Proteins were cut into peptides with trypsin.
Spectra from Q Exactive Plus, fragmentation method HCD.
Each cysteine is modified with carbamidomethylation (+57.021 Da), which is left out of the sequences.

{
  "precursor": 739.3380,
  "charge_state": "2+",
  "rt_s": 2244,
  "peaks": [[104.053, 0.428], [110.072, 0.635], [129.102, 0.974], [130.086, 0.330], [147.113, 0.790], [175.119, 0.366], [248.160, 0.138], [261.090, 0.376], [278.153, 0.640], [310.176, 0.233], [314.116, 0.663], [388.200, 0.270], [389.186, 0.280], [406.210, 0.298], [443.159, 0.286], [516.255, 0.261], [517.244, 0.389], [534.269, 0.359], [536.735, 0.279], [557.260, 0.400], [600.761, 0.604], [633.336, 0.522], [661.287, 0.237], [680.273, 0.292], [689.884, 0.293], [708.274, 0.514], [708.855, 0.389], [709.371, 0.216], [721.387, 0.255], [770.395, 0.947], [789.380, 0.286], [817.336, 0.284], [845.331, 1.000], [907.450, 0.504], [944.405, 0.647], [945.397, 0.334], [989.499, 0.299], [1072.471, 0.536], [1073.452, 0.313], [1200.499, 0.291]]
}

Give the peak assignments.
  147.113 y1
  278.153 y2
  406.210 y3
  534.269 y4
  633.336 y5
  770.395 y6
  907.450 y7
  314.116 b3
  443.159 b4
  708.274 b6
  845.331 b7
  944.405 b8
  1072.471 b9
  536.735 b9^2
  1200.499 b10
  600.761 b10^2
  129.102 y1-H2O
  130.086 y1-NH3
  388.200 y3-H2O
  389.186 y3-NH3
  516.255 y4-H2O
  517.244 y4-NH3
  817.336 a7
  261.090 int(ME)
  104.053 M immonium
  110.072 H immonium

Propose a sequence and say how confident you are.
{"(-17.03)-QAMEQHHVQQMK": 0.99}